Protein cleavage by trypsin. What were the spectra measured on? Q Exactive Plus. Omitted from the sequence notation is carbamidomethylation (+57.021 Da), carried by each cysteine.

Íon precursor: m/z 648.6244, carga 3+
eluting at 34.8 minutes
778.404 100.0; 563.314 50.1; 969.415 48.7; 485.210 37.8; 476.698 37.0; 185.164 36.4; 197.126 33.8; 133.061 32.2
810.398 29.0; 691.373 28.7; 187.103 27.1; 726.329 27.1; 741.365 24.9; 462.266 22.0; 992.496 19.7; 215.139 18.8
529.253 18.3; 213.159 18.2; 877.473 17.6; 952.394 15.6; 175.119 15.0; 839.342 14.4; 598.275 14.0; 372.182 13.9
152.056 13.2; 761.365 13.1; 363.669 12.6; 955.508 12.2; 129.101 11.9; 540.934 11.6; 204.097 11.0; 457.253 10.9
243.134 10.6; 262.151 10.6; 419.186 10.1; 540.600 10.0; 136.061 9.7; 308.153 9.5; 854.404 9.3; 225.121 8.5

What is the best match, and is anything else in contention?
GRWES[+79.9663]QQDVSQTTVSR, probability 0.99

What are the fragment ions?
[(778.404, "y7+"), (563.314, "y5+"), (969.415, "b8-H3PO4+"), (485.210, "b8-H3PO4++"), (691.373, "y6+"), (726.329, "b6-H3PO4+"), (462.266, "y4+"), (992.496, "y9+"), (529.253, "b4+"), (877.473, "y8+"), (175.119, "y1+"), (598.275, "b5-H3PO4+"), (363.669, "b6-H3PO4++"), (262.151, "y2+")]

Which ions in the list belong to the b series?
b4.